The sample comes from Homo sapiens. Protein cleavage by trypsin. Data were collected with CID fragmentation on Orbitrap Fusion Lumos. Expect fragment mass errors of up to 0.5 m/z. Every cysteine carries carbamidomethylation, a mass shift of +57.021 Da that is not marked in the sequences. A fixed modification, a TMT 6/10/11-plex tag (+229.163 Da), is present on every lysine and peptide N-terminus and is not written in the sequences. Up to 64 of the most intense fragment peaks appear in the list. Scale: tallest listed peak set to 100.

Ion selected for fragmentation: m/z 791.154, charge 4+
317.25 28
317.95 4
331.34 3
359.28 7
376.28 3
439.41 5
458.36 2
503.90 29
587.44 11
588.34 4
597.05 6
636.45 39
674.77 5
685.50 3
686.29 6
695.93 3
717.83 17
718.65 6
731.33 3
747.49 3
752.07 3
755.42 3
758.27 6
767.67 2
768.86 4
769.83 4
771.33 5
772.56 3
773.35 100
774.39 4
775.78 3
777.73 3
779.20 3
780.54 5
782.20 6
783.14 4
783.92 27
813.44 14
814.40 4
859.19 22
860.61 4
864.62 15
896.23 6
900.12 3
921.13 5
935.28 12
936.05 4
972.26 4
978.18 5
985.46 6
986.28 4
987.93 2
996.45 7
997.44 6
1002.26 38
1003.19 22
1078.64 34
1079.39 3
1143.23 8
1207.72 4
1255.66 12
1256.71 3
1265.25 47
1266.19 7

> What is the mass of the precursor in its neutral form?
Applying (m/z − 1.00728) × 4 yields 3160.587 Da.

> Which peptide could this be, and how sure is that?
EVEPEPTEDKDLEADEEDTRK (0.99)

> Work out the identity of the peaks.
317.25 y3 2+, 331.34 a1, 376.28 y1, 458.36 b2, 503.90 y6 2+, 587.44 b3, 588.34 b3 isotope, 636.45 y12 3+, 717.83 y10 2+ or y14 3+, 783.92 y16 3+, 813.44 b5, 814.40 b5 isotope, 859.19 y18 3+, 864.62 b11 2+, 921.13 b12 2+, 935.28 y20 3+, 1078.64 b15 2+, 1143.23 b16 2+, 1207.72 b17 2+, 1255.66 b9, 1256.71 b9 isotope, 1265.25 b18 2+

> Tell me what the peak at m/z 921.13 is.
m/z 921.13 is assigned as b12 2+, that is, the first 12 residues (EVEPEPTEDKDL), charge 2+.

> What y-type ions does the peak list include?
y1, y3, y6, y12, y16, y18 and y20.

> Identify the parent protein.
Eukaryotic translation initiation factor 2 subunit 2 (EIF2S2, P20042), residues 43 to 63.